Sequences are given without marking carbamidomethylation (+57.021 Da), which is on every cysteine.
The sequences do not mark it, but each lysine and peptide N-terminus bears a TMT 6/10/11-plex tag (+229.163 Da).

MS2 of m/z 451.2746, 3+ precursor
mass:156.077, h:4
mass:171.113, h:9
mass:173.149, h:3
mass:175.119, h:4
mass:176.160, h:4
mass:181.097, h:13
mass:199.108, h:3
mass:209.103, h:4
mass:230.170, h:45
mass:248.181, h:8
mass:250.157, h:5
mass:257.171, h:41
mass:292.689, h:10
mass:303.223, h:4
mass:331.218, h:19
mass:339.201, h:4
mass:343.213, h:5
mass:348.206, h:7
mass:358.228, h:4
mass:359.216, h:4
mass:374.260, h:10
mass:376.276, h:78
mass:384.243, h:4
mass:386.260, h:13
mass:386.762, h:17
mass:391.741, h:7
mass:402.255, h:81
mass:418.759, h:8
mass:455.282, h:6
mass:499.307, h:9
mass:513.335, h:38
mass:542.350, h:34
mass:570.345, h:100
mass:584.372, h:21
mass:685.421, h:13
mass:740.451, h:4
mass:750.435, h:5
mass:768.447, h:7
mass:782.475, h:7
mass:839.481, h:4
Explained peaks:
376.276  y1
513.335  y2
257.171  y2++
584.372  y3
292.689  y3++
685.421  y4
343.213  y4++
782.475  y5
391.741  y5++
331.218  b1
402.255  b2
499.307  b3
570.345  b4
768.447  b6
839.481  b7
384.243  b2-H2O
750.435  b6-H2O
303.223  a1
374.260  a2
542.350  a4
740.451  a6
171.113  PT-CO internal
181.097  PT-H2O internal
199.108  PT internal
209.103  AH internal
230.170  cleaved tag
Sequences that fit:
1. TAPAPTAHK	0.99
Modified residues: only the fixed ones
Theoretical neutral mass: 1350.8025 Da
Precursor mass error: -0.4 ppm
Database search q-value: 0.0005
Protein match: Histone H1.10 (H1-10, Q92522)
Residues: 135-143
Organism: Homo sapiens
Residues whose order the peaks leave open: none

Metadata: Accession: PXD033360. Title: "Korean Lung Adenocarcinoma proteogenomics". The material is from Homo sapiens. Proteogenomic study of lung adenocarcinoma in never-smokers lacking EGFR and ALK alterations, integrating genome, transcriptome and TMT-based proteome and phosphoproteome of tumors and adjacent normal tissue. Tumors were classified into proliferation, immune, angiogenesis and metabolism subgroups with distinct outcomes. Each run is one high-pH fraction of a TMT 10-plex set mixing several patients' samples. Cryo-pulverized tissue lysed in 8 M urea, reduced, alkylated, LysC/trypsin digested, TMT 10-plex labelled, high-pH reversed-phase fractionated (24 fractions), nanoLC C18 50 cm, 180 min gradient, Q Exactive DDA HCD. Experimental condition: material: lung tissue; clinical group: never-smoker lung adenocarcinoma without EGFR or ALK alteration; extract: tryptic peptides, high-pH reversed-phase fraction, global proteome; fraction: 22. Proteolysis was carried out with trypsin. Instrument used: Q Exactive. Fragmentation used: HCD.